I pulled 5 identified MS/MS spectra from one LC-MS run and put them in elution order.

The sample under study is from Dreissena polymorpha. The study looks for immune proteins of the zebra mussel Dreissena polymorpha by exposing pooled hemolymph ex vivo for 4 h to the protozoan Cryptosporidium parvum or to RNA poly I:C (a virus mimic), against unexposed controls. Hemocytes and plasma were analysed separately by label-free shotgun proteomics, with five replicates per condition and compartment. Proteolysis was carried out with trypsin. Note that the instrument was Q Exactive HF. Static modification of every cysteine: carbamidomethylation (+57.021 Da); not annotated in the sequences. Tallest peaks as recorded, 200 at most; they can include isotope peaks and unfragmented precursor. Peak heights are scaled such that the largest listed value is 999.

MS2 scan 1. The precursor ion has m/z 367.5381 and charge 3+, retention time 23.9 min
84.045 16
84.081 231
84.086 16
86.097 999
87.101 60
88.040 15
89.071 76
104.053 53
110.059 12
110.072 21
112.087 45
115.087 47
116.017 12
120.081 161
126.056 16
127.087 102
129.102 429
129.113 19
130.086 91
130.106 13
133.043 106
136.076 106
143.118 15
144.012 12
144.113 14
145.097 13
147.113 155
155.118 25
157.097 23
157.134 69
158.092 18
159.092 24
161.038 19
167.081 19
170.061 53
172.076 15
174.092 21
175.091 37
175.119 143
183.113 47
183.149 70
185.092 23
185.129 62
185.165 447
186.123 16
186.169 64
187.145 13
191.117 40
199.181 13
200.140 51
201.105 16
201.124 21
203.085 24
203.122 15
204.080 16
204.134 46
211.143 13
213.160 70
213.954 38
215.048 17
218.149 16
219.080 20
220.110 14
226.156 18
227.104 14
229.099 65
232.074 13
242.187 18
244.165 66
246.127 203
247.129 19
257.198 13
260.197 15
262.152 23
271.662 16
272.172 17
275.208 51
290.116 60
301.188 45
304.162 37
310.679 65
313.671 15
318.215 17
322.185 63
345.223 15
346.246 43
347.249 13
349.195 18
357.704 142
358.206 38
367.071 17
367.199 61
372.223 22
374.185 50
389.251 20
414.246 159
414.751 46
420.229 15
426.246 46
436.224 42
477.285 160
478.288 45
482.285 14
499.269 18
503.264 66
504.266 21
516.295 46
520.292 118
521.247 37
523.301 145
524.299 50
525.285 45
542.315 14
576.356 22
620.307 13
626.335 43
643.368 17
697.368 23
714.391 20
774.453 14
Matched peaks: y1 +R at 175.119 | y2 +P at 272.172 | y5 +GGR at 542.315 | y5^2+ at 271.662 | y6 +T at 643.368 | y6^2+ at 322.185 | y7^2+ +A at 357.704 | y8^2+ +I at 414.246 | y1-NH3 at 158.092 | y5-NH3 at 525.285 | y6-NH3 at 626.335 | y6-NH3^2+ at 313.671 | y7-NH3 at 697.368 | y7-NH3^2+ at 349.195 | a1 at 133.043 | a2 at 246.127 | Imm-L/I at 86.097 | Imm-R-NH3 at 112.087 | Imm-R at 129.113 | Imm-L/I M+1 at 87.101 | a2 M+1 at 247.129 | y7^2+ M+1 at 358.206 | y8^2+ M+1 at 414.751
Top hit: CLIATGGRPR
Est. probability: 99%
Runners-up: none in contention
Precursor error: +0.4 ppm; Intensity explained: 32%; Observed mass: 1099.592 Da; Stretches of unproven order: C1-L2, G6-R8

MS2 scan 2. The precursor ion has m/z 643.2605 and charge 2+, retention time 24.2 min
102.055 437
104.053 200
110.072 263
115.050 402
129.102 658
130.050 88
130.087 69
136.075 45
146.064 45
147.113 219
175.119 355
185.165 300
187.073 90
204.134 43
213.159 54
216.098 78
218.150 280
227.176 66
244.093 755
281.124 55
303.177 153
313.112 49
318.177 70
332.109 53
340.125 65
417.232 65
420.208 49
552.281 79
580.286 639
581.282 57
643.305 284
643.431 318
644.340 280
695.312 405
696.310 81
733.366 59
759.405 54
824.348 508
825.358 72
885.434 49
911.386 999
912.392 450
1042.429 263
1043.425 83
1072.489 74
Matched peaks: y1 +R at 175.119 | y3 +GA at 303.177 | y5 +YN at 580.286 | y6 +D at 695.312 | y7 +E at 824.348 | y8 +S at 911.386 | y9 +M at 1042.429 | b2 +GG at 115.050 | b3 +E at 244.093 | a3 at 216.098 | internal GE at 187.073 | internal SED at 332.109 | Imm-E at 102.055 | Imm-M at 104.053 | Imm-Y at 136.075 | y6 M+1 at 696.310 | y7 M+1 at 825.358 | y8 M+1 at 912.392 | y9 M+1 at 1043.425
Top hit: GGEMSEDYNGAR
Est. probability: 99%
Runners-up: none in contention
Precursor error: +1.8 ppm; Intensity explained: 62%; Observed mass: 1284.506 Da; Stretches of unproven order: Y8-N9, G10-A11

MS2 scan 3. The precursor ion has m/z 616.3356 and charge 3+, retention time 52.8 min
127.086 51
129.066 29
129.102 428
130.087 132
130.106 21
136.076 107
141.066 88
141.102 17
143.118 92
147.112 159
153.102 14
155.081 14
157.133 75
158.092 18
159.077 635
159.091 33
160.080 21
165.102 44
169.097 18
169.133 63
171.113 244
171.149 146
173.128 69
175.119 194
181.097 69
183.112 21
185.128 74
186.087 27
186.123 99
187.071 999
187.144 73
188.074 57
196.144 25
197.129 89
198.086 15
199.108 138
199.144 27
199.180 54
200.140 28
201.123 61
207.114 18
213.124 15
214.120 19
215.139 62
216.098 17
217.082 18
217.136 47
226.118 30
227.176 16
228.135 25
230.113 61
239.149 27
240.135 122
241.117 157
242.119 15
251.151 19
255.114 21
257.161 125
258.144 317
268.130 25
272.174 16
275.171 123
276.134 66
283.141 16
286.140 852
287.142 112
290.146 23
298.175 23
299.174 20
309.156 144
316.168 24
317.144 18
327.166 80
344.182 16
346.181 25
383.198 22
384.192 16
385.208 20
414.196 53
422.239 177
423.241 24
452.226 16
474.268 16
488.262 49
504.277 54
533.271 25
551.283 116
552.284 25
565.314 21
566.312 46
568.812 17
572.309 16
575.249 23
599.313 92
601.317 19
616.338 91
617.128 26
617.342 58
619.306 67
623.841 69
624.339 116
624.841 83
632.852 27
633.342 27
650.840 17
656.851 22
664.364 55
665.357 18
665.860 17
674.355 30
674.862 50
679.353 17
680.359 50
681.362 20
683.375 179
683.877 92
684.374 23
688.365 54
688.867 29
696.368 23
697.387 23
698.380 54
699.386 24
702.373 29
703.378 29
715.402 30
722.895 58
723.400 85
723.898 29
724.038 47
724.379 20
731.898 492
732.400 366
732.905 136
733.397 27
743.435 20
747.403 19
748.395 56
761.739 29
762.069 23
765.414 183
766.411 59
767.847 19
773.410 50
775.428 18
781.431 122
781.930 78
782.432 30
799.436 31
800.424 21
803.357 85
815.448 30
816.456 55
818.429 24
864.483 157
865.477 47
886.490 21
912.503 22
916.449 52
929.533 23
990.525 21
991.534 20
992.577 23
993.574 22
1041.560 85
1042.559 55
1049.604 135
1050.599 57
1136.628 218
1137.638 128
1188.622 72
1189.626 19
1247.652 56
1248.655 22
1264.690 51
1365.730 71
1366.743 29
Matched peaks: y1 +K at 147.112 | y2 +Q at 275.171 | y3 +F at 422.239 | y4 +E at 551.283 | y5 +L at 664.364 | y6 +T at 765.414 | y7 +V at 864.483 | y8 +K at 992.577 | y9 +G at 1049.604 | y10 +S at 1136.628 | y10^2+ at 568.812 | y11 +Q at 1264.690 | y11^2+ at 632.852 | y12 +T at 1365.730 | y12^2+ at 683.375 | y13^2+ +P at 731.898 | y14^2+ +V at 781.431 | b2 +DA at 187.071 | b3 +V at 286.140 | b4 +V at 385.208 | y1-H2O at 129.102 | y1-NH3 at 130.087 | y2-H2O at 257.161 | y4-H2O at 533.271 | y6-H2O at 747.403 | y6-NH3 at 748.395 | y11-NH3 at 1247.652 | y11-H2O^2+ at 623.841 | y11-NH3^2+ at 624.339 | y12-NH3^2+ at 674.862 | y13-H2O^2+ at 722.895 | b3-H2O at 268.130 | a2 at 159.077 | a3 at 258.144 | precursor^3+ at 616.338 | internal AV-CO at 143.118 | internal VP-CO at 169.133 | internal AV at 171.113 | internal VV-CO at 171.149 | internal VT-CO at 173.128 | internal PT-H2O at 181.097 | internal VT-H2O at 183.112 | internal GK at 186.123 | internal TL-CO at 187.144 | internal VP at 197.129 | internal QS-H2O at 198.086 | internal PT at 199.108 | internal VV at 199.144 | internal VT at 201.123 | internal TL at 215.139 | internal QS at 216.098 | internal TQ at 230.113 | internal FQ at 276.134 | internal VPT at 298.175 | internal PTQ-H2O at 309.156 | internal TQS at 317.144 | internal PTQ at 327.166 | internal TLE at 344.182 | internal PTQS at 414.196 | internal PTQSGK at 599.313 | y1-H2O M+1 at 130.106 | a2 M+1 at 160.080 | b2 M+1 at 188.074 | b3 M+1 at 287.142 | y3 M+1 at 423.241 | y4 M+1 at 552.284 | y11-NH3^2+ M+1 at 624.841 | y12^2+ M+1 at 683.877 | y12^2+ M+2 at 684.374 | y13-H2O^2+ M+1 at 723.400 | y13-H2O^2+ M+2 at 723.898 | y13^2+ M+1 at 732.400 | y13^2+ M+2 at 732.905 | y6 M+1 at 766.411 | y14^2+ M+1 at 781.930 | y14^2+ M+2 at 782.432 | y8 M+1 at 993.574 | y9 M+1 at 1050.599 | y10 M+1 at 1137.638 | y11-NH3 M+1 at 1248.655 | y12 M+1 at 1366.743
Top hit: DAVVPTQSGKVTLEFQK
Est. probability: 99%
Runners-up: none in contention
Precursor error: +0.7 ppm; Intensity explained: 74%; Observed mass: 1845.985 Da; Stretches of unproven order: D1-A2

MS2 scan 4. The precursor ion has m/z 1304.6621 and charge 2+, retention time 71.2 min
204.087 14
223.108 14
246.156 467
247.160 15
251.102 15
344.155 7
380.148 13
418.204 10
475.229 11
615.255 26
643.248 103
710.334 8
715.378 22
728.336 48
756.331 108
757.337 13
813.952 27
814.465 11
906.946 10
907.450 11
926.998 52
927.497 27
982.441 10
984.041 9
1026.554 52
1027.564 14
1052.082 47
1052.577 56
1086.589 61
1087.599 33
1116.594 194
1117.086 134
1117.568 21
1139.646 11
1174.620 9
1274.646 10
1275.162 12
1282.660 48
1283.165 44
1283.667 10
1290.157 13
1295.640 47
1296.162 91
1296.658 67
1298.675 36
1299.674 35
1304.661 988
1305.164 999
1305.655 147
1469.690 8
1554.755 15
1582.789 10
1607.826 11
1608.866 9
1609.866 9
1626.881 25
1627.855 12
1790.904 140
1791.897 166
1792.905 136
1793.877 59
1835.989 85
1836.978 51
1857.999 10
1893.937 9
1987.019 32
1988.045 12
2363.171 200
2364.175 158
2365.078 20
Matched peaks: y2 +AR at 246.156 | y4 +GD at 418.204 | y7 +PSI at 715.378 | y10 +PIT at 1026.554 | y11 +I at 1139.646 | y15 at 1626.881 | y15^2+ at 813.952 | y17^2+ +PE at 926.998 | y19^2+ +HI at 1052.082 | y20^2+ +E at 1116.594 | b5 at 643.248 | b6 +I at 756.331 | b8 +PE at 982.441 | b12 at 1469.690 | b13 +I at 1582.789 | b16 +PIT at 1893.937 | b21 at 2363.171 | y3-NH3 at 344.155 | y15-H2O at 1608.866 | y17-NH3 at 1835.989 | a5 at 615.255 | a6 at 728.336 | precursor-H2O^2+ at 1295.640 | precursor-NH3^2+ at 1296.162 | precursor^2+ at 1304.661 | y2 M+1 at 247.160 | b6 M+1 at 757.337 | y17^2+ M+1 at 927.497 | y10 M+1 at 1027.564 | y19^2+ M+1 at 1052.577 | y20^2+ M+1 at 1117.086 | precursor-NH3^2+ M+1 at 1296.658 | precursor^2+ M+1 at 1305.164 | precursor^2+ M+2 at 1305.655 | y15-H2O M+1 at 1609.866 | y17-NH3 M+1 at 1836.978 | b21 M+1 at 2364.175
Top hit: FNDEHIPESPFRIPITPSIGDAR
Est. probability: 90%
Runners-up: none in contention
Precursor error: +0.6 ppm; Intensity explained: 80%; Observed mass: 2607.310 Da; Stretches of unproven order: F1-D3, P7-E8, S9-R12, P14-T16, P17-I19, G20-D21, A22-R23

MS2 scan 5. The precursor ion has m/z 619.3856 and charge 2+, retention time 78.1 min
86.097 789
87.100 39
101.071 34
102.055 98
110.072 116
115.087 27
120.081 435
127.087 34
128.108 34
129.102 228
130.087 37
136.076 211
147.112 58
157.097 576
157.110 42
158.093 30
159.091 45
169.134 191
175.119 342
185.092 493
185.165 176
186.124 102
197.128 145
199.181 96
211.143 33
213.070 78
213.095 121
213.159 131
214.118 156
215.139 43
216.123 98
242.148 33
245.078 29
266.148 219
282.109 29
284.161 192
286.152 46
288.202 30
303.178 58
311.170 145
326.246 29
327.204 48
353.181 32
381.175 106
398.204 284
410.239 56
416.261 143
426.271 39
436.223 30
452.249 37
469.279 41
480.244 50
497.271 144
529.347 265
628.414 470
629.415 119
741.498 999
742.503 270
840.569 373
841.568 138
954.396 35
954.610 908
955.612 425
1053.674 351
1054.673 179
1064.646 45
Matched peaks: y1 +R at 175.119 | y2 +Q at 303.178 | y3 +L at 416.261 | y4 +L at 529.347 | y5 +V at 628.414 | y6 +L at 741.498 | y7 +V at 840.569 | y8 +N at 954.610 | y9 +V at 1053.674 | b2 +SP at 185.092 | b3 +V at 284.161 | b4 +N at 398.204 | b5 +V at 497.271 | y1-H2O at 157.110 | y1-NH3 at 158.093 | y2-NH3 at 286.152 | b3-H2O at 266.148 | b4-NH3 at 381.175 | b5-NH3 at 480.244 | a2 at 157.097 | a5 at 469.279 | internal PV-CO at 169.134 | internal VL-CO at 185.165 | internal VN-CO at 186.124 | internal PV at 197.128 | internal VL at 213.159 | internal VN at 214.118 | internal LQ at 242.148 | internal PVN at 311.170 | internal LVL at 326.246 | internal NVL at 327.204 | internal PVNV at 410.239 | internal VNVL at 426.271 | Imm-L/I at 86.097 | Imm-Q at 101.071 | Imm-L/I M+1 at 87.100 | y5 M+1 at 629.415 | y6 M+1 at 742.503 | y7 M+1 at 841.568 | y8 M+1 at 955.612 | y9 M+1 at 1054.673
Top hit: SPVNVLVLLQR
Est. probability: 99%
Runners-up: none in contention
Precursor error: +1.0 ppm; Intensity explained: 82%; Observed mass: 1236.757 Da; Stretches of unproven order: S1-P2